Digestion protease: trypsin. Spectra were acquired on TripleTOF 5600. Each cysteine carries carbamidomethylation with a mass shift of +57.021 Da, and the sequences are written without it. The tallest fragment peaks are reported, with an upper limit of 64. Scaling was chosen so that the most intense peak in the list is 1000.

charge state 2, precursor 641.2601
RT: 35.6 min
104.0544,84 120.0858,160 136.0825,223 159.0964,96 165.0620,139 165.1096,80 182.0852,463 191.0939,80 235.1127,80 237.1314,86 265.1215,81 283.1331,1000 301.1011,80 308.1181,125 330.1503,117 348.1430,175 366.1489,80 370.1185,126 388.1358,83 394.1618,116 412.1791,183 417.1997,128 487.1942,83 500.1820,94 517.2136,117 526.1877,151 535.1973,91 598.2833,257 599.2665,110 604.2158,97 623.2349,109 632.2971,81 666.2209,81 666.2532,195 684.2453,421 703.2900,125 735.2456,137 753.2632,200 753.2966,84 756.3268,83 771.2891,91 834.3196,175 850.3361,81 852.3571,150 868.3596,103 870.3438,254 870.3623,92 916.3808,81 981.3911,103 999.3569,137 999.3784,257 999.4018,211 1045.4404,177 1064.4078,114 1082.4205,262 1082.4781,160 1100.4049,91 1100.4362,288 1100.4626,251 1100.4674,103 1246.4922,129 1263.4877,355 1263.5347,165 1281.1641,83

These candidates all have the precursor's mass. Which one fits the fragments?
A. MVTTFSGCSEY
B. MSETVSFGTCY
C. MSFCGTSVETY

C = MSFCGTSVETY. Matched ions (b and y): 1 for A, 2 for B and 12 for C.

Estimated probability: 0.99
Ions assigned: 104.05 [M immonium]; 182.09 [y1]; 265.12 [y2-H2O]; 283.13 [y2]; 348.14 [b3-H2O]; 366.15 [b3]; 394.16 [y3-H2O]; 412.18 [y3]; 417.20 [int TSVE]; 526.19 [b4]; 598.28 [y5]; 666.25 [b6-H2O]; 684.25 [b6]; 753.26 [b7-H2O]; 756.33 [y7]; 771.29 [b7]; 852.36 [b8-H2O]; 870.34 [b8]; 916.38 [y8]; 981.39 [b9-H2O]; 999.40 [b9]; 1045.44 [y9-H2O]; 1082.42 [b10-H2O]; 1100.44 [b10]